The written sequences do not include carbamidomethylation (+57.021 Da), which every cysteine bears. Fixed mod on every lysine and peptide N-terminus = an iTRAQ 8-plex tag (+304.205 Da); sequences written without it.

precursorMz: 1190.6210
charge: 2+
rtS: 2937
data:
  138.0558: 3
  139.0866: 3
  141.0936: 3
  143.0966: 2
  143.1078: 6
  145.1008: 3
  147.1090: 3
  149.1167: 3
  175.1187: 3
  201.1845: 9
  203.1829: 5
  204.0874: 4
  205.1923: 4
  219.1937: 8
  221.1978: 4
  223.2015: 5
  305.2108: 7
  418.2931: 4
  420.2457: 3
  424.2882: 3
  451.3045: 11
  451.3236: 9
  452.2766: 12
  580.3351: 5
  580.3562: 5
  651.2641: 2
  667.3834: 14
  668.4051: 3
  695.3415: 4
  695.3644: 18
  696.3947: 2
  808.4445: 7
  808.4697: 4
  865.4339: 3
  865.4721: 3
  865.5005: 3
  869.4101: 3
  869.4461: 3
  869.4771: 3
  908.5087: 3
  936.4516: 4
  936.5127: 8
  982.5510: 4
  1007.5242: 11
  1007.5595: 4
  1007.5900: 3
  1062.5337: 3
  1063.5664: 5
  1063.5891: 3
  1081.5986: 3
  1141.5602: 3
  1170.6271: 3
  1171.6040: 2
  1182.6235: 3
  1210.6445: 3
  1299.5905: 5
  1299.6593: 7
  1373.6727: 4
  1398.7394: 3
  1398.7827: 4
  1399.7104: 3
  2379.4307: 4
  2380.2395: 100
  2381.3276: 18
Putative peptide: FQDLGAAYEVLSDSEK
Est. probability: 99%
Other candidates: n/a
PTMs: only the fixed ones
Molecular formula: C92[13C]14H166N24[15N]2O35
Mass error: -6.1 ppm
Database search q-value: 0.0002
Species: Felis catus
Annotated peaks:
305.2108,whole tag
424.2882,a1
451.3236,y1
452.2766,b1
580.3351,b2
580.3562,y2
667.3834,y3
695.3644,b3
808.4445,b4
865.4721,b5
869.4461,y5
908.5087,a6
936.5127,b6
982.5510,y6
1007.5595,b7
1063.5891,y7-H2O
1081.5986,y7
1170.6271,b8
1210.6445,y8
1299.6593,b9
1398.7394,b10
2380.2395,prec

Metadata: Sample organism: Felis catus. The sample: time: 7 days post-infection. The peptides come from proteins digested with trypsin. Recorded on TripleTOF 5600.